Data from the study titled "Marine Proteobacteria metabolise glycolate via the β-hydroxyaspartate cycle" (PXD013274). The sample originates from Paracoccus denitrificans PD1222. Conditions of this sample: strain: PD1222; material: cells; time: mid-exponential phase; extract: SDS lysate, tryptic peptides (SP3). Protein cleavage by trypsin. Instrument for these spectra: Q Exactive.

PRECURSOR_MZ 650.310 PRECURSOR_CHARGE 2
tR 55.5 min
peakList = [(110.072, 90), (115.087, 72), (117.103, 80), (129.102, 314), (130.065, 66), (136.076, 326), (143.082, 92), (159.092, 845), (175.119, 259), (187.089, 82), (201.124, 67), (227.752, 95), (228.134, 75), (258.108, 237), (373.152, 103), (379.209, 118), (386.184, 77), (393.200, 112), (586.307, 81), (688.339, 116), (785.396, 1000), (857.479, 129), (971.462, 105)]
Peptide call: AAWGEPPPDGFR
Estimated probability: 99%
Chemical formula: C60H82N16O17 | Calculated monoisotopic mass: 1298.6044 Da | Backbone bonds with an ion: 7 of 11 | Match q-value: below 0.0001 | Observed mass: 1298.605 Da
Peaks accounted for: 115.087 is a2, 143.082 is b2, 159.092 is immonium W, 175.119 is y1, 373.152 is internal WGE, 379.209 is y3, 386.184 is b4, 393.200 is y7++, 688.339 is y6, 785.396 is y7, 971.462 is y9